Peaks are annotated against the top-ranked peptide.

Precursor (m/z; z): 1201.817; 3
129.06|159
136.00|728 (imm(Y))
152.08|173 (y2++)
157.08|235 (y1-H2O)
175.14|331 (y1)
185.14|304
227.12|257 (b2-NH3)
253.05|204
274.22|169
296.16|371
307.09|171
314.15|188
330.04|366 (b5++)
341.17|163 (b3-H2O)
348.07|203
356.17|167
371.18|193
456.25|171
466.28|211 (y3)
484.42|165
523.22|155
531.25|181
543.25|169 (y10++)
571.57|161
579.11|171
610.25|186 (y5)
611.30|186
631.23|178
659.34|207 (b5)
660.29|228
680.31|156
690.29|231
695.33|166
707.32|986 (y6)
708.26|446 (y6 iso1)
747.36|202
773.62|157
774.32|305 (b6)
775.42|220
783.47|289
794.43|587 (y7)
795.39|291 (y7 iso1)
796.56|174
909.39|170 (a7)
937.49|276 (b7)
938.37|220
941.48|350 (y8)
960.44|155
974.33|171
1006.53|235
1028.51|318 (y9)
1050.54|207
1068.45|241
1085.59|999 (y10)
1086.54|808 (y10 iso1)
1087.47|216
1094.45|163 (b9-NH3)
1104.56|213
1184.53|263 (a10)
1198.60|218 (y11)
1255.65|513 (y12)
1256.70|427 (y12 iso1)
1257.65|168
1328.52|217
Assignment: NEDYHDYSSTDVS[Phospho]PEESPSEGLGSFSPGSYQR
Conf.: doubtful, 35%
Other candidates: NEDYHDYSSTDVSPEES[Phospho]PSEGLGSFSPGSYQR - doubtful, 20%; NEDYHDYSST[Phospho]DVSPEESPSEGLGSFSPGSYQR - doubtful, 10%; NEDYHDYS[Phospho]STDVSPEESPSEGLGSFSPGSYQR - doubtful, 10%

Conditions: Source species: Mus musculus. Analysis was carried out on Orbitrap Fusion Lumos. MS2 resolution: low (0.5 m/z tolerance).